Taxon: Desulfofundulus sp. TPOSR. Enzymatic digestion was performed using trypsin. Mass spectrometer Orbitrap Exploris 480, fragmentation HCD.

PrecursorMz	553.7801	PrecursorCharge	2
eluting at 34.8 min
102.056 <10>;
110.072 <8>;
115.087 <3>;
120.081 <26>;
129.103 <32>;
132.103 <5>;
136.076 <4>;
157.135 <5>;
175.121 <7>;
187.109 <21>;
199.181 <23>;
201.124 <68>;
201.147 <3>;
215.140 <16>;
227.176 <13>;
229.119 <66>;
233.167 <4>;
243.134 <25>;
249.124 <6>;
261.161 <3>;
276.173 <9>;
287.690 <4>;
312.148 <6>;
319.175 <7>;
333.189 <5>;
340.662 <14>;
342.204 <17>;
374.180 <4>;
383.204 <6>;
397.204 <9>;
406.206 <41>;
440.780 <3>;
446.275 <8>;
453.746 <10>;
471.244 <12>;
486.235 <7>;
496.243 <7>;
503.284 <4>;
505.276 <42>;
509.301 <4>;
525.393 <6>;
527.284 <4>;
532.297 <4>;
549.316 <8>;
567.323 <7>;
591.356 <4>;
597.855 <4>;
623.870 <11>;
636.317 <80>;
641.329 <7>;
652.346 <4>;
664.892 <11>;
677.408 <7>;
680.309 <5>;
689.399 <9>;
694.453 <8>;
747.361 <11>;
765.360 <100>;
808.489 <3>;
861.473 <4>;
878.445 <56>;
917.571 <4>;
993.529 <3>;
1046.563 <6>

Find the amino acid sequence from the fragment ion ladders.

The precursor sits at m/z 553.7801 with charge 2+, so the neutral mass is 1105.546 Da.

y ladder, starting at 19.018 for water plus a proton, read from the C-terminus:
y1 175.121: +156.103 = R
y3 319.175: +144.054 = possibly G + S (order not shown)
y4 406.206: +87.031 = S
y5 505.276: +99.070 = V
y6 636.317: +131.041 = M
y7 765.360: +129.043 = E
y8 878.445: +113.085 = L/I
Difference between MH+ and the last y ion: 228.11 = possibly D + L/I, or E + V, or M + P (order not shown)

The b ladder begins at 1.007 (a proton) and is read from the N-terminus:
b2 229.119: +228.112 = possibly D + L/I, or E + V, or M + P (order not shown)
b3 342.204: +113.085 = L/I
b4 471.244: +129.040 = E

These steps get as far as [228.112 Da]LEMVS[144.054 Da]R, leaving the gaps open. L is written for L/I.

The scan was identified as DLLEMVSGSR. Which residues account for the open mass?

DL accounts for the 228.112 gap (calc. 228.111).
GS accounts for the 144.054 gap (calc. 144.053).
Calculated mass 1105.544 Da; observed 1105.546 Da.

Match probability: 99%
Interpreted peaks:
175.121,y1
319.175,y3
406.206,y4
505.276,y5
636.317,y6
765.360,y7
878.445,y8
229.119,b2
342.204,b3
471.244,b4
374.180,y7-H2O 2+
201.124,a2
187.109,int VS
199.181,int LL-CO
215.140,int LE-CO
227.176,int LL
243.134,int LE
102.056,immonium E